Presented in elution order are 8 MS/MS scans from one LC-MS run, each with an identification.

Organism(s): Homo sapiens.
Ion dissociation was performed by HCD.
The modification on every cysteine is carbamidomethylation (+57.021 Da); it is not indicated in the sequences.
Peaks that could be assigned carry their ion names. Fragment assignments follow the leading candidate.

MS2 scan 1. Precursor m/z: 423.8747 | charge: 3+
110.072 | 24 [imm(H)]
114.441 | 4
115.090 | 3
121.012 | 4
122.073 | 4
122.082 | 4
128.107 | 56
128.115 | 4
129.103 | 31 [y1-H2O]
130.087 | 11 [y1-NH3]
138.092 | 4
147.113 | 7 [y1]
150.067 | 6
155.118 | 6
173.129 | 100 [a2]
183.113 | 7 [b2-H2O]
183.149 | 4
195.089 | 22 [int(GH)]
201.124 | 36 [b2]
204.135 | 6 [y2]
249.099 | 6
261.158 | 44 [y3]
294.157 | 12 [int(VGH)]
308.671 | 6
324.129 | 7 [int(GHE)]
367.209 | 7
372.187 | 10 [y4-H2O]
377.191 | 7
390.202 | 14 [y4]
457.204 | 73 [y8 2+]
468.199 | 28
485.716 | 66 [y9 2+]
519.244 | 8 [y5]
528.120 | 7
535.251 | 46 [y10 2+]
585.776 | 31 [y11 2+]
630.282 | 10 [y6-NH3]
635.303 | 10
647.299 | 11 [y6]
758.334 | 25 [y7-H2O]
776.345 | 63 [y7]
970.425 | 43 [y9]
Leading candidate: VTVGHEQEEGGK (confident, 99%)
Species: Homo sapiens

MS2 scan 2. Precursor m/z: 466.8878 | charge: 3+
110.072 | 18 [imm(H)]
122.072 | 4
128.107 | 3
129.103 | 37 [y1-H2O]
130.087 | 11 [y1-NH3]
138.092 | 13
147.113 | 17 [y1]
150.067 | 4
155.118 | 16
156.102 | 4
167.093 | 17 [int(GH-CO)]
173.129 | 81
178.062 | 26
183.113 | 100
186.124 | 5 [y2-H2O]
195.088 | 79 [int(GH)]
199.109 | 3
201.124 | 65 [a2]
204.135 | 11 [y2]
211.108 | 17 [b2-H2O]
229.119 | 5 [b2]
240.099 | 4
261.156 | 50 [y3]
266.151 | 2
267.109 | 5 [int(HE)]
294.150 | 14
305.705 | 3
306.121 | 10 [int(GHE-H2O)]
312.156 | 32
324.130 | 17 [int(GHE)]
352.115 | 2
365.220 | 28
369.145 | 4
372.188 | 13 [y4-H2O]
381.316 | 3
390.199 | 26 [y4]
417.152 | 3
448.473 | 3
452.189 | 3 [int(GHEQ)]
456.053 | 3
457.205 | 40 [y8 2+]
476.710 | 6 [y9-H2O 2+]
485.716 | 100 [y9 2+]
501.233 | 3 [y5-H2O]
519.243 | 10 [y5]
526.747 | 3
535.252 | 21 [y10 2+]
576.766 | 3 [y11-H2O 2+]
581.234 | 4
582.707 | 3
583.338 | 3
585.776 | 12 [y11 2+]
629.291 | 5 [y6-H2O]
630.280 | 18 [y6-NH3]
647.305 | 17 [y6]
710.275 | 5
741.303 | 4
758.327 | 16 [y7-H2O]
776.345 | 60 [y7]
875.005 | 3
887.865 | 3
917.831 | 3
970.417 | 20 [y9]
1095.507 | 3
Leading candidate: EVTVGHEQEEGGK (confident, 99%)
Species: Homo sapiens

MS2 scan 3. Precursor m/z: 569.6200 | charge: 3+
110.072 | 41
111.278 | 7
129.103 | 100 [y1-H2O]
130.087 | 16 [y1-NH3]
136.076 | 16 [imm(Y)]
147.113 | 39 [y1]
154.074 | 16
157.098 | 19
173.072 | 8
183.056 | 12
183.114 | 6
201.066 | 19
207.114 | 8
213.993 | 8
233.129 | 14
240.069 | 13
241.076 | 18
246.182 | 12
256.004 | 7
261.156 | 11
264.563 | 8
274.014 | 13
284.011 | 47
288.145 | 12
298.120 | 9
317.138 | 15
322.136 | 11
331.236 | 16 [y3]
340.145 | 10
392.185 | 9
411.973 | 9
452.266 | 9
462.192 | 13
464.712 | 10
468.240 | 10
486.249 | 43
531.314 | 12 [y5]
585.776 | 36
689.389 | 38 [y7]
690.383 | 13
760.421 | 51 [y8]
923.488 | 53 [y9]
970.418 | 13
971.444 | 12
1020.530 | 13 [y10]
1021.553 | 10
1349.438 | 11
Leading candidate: EEGGKWPYAGTAEAIK (probable, 90%)
Species: Homo sapiens

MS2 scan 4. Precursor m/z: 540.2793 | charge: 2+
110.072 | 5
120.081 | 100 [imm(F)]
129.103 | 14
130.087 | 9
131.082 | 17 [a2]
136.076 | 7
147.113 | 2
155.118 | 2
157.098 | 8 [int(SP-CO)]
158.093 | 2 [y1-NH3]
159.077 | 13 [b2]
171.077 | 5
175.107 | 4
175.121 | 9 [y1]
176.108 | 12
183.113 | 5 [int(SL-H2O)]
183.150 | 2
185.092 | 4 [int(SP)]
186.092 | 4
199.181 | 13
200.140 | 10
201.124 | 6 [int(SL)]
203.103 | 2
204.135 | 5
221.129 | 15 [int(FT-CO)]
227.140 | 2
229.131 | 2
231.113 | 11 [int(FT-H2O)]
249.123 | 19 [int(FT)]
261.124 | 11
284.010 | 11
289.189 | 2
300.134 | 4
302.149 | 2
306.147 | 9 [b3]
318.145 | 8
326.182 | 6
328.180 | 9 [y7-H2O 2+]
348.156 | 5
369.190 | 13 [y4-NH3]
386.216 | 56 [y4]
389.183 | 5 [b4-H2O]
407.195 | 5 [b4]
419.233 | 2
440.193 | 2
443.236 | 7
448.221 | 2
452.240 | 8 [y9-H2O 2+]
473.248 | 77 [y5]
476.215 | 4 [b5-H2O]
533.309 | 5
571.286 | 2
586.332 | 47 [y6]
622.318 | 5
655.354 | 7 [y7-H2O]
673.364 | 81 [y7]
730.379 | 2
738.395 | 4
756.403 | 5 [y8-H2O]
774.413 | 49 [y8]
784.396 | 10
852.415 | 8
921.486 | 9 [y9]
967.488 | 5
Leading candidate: SAFTSLSPGGR (confident, 99%)
Species: Homo sapiens

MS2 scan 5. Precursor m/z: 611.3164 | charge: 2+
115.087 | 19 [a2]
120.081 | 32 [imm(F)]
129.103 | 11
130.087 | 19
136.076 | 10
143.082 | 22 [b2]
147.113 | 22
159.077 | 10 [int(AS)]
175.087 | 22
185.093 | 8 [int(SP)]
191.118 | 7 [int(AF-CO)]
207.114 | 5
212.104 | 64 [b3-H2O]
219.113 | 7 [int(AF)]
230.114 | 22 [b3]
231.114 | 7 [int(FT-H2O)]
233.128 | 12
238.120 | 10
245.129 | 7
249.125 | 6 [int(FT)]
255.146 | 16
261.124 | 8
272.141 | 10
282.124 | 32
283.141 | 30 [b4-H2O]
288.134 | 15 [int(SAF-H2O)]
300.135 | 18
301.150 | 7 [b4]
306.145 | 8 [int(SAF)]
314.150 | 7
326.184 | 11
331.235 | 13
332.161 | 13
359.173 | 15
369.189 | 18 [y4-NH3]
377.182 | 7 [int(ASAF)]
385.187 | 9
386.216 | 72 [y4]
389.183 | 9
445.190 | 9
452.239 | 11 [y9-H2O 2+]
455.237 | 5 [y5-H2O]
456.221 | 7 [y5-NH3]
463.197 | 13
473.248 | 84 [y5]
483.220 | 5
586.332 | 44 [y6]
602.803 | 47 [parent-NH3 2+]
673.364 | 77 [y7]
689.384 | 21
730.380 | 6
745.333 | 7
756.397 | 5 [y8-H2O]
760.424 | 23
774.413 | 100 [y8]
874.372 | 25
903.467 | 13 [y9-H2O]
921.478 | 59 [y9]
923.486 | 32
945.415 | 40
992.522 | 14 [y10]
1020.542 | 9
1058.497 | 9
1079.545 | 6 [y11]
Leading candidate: AASAFTSLSPGGR (confident, 99%)
Species: Homo sapiens

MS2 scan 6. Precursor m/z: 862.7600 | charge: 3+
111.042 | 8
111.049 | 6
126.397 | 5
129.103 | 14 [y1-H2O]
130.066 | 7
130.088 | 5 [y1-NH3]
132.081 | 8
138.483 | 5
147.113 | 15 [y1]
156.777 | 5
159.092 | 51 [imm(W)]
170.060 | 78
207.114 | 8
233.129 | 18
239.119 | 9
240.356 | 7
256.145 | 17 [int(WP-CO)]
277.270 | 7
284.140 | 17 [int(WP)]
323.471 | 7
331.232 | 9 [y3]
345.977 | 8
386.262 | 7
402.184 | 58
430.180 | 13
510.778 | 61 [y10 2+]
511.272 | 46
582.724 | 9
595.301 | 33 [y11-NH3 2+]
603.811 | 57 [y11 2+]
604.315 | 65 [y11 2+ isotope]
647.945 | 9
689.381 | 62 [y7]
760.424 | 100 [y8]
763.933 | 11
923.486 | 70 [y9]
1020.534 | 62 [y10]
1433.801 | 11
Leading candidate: EVTVGHEQEEGGKWPYAGTAEAIK (probable, 90%)
Species: Homo sapiens

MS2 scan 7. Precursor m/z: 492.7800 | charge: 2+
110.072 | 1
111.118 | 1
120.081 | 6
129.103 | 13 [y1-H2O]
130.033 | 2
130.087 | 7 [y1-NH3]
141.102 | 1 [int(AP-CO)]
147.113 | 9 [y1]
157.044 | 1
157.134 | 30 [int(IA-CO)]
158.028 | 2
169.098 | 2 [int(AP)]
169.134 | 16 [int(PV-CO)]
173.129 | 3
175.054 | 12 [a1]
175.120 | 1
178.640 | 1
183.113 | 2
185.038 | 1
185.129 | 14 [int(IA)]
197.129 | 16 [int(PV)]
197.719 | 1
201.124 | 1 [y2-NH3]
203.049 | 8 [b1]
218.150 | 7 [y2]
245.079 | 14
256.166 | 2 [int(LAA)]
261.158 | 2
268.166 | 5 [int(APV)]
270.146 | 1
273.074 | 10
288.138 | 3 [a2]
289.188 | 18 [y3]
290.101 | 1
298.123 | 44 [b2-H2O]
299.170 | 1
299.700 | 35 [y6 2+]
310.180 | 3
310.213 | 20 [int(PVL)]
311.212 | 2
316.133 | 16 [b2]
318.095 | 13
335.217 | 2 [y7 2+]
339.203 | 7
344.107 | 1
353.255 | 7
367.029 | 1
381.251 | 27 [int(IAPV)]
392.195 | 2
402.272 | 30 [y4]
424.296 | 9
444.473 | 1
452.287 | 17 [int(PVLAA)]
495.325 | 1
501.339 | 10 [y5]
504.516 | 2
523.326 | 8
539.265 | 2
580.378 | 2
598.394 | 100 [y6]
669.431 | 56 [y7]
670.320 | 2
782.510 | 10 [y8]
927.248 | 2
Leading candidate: (ac)-CIAPVLAAK (confident, 99%)
Species: Homo sapiens

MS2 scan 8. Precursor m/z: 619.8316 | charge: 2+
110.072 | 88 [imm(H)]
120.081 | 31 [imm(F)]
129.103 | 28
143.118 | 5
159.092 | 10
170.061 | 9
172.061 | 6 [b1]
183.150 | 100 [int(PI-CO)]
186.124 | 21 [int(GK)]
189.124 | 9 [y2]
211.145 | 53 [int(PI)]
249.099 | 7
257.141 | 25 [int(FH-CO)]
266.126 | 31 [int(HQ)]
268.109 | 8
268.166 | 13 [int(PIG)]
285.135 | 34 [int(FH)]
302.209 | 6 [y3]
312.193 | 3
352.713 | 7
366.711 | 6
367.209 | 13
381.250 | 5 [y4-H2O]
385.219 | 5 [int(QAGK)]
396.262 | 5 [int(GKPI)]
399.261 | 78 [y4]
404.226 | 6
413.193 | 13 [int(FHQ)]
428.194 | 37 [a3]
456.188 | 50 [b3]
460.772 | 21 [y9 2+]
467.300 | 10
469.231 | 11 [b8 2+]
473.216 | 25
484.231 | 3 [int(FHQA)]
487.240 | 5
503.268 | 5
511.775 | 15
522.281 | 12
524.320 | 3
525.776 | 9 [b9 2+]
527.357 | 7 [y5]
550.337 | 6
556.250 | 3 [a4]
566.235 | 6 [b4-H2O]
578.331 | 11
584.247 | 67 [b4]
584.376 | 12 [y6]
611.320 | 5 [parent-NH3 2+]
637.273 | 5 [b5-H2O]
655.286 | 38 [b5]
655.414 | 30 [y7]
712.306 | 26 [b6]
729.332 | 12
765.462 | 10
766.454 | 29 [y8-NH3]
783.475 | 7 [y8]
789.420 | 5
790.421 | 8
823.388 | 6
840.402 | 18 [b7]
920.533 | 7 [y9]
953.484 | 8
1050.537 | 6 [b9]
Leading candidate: (ac)-EFHQAGKPIGL (confident, 99%)
Species: Homo sapiens